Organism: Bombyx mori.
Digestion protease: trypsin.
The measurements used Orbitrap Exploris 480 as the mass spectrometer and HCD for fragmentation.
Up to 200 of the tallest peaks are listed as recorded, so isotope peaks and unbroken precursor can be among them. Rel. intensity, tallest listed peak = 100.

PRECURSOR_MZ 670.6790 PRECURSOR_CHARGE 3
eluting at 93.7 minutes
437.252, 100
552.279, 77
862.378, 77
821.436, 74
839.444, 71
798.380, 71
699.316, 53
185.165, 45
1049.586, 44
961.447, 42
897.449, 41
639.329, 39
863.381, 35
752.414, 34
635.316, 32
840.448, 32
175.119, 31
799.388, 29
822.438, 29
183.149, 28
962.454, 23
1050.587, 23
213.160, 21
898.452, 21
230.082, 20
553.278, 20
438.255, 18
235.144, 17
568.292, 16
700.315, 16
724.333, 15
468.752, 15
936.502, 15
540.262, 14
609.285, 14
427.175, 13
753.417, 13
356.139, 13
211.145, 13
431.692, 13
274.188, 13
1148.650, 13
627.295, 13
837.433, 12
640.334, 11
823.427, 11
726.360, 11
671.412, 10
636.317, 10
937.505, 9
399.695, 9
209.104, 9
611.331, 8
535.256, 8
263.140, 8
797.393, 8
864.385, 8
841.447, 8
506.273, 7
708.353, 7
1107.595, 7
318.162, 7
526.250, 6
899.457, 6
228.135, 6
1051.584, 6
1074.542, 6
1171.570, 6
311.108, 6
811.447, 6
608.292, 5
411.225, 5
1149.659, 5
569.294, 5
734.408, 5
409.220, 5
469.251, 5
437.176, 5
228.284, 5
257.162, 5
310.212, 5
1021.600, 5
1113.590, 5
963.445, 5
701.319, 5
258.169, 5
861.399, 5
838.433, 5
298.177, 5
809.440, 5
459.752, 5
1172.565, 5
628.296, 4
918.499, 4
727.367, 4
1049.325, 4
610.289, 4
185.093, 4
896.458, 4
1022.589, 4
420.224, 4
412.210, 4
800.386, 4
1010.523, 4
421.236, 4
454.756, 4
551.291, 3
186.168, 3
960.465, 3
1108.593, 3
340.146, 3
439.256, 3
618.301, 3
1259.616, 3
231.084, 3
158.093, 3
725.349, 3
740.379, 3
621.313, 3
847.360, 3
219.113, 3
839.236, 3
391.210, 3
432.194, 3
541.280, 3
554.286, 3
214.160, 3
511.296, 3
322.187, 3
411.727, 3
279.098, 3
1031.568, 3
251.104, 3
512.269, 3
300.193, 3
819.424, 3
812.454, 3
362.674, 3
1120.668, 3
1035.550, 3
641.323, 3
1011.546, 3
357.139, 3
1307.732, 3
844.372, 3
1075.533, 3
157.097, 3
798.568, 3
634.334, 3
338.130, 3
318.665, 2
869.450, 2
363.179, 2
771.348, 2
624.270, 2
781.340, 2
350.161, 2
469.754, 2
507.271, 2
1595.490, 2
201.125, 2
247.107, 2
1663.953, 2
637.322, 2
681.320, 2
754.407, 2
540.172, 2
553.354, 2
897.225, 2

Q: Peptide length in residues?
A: 17 residues.

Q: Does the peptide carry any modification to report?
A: Yes, it is modified: oxidation on M13 and deamidation on N14.

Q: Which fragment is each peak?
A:
175.119	y_1 +R
274.188	y_2 +V
437.252	y_3 +Y
552.279	y_4 +N(deam)
699.316	y_5 +M(ox)
350.161	y_5 2+
862.378	y_6 +Y
431.692	y_6 2+
961.447	y_7 +V
213.160	b_2 +IV
300.193	b_3 +S
568.292	b_5 +MH
639.329	b_6 +A
752.414	b_7 +L
839.444	b_8 +S
420.224	b_8 2+
936.502	b_9 +P
468.752	b_9 2+
1049.586	b_10 +I
1148.650	b_11 +V
158.093	y_1-NH3
257.162	y_2-NH3
535.256	y_4-NH3
635.316	y_5-CH4SO
318.162	y_5-CH4SO 2+
798.380	y_6-CH4SO
399.695	y_6-CH4SO 2+
897.449	y_7-CH4SO
621.313	b_6-H2O
734.408	b_7-H2O
821.436	b_8-H2O
411.225	b_8-H2O 2+
459.752	b_9-H2O 2+
1031.568	b_10-H2O
185.165	a_2
611.331	a_6
811.447	a_8
157.097	internal-SP-CO
183.149	internal-PI-CO
185.093	internal-SP
201.125	internal-LS
209.104	internal-HA
211.145	internal-PI
235.144	internal-VY-CO
251.104	internal-N(deam)Y-CO
263.140	internal-VY
279.098	internal-N(deam)Y
298.177	internal-LSP
310.212	internal-PIV
311.108	internal-YM(ox)
322.187	internal-HAL
338.130	internal-SMH-H2O
340.146	internal-MHA
356.139	internal-SMH
409.220	internal-HALS
427.175	internal-SMHA
186.168	a_2 iso1
318.665	y_5-CH4SO 2+ iso1
357.139	internal-SMH iso1
411.727	b_8-H2O 2+ iso1
432.194	y_6 2+ iso1
438.255	y_3 iso1
439.256	y_3 iso2
469.251	b_9 2+ iso1
469.754	b_9 2+ iso2
553.278	y_4 iso1
554.286	y_4 iso2
569.294	b_5 iso1
636.317	y_5-CH4SO iso1
637.322	y_5-CH4SO iso2
640.334	b_6 iso1
700.315	y_5 iso1
701.319	y_5 iso2
753.417	b_7 iso1
799.388	y_6-CH4SO iso1
800.386	y_6-CH4SO iso2
812.454	a_8 iso1
822.438	b_8-H2O iso1
840.448	b_8 iso1
841.447	b_8 iso2
863.381	y_6 iso1
864.385	y_6 iso2
898.452	y_7-CH4SO iso1
899.457	y_7-CH4SO iso2
937.505	b_9 iso1
962.454	y_7 iso1
1050.587	b_10 iso1
1051.584	b_10 iso2
1149.659	b_11 iso1

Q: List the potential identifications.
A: IVSMHALSPIVYM(ox)N(deam)YVR, probability 99%

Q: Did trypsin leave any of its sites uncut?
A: It has none.

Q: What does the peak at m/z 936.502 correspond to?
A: The ion b_9 accounts for m/z 936.502: the first 9 residues (IVSMHALSP), charge 1+.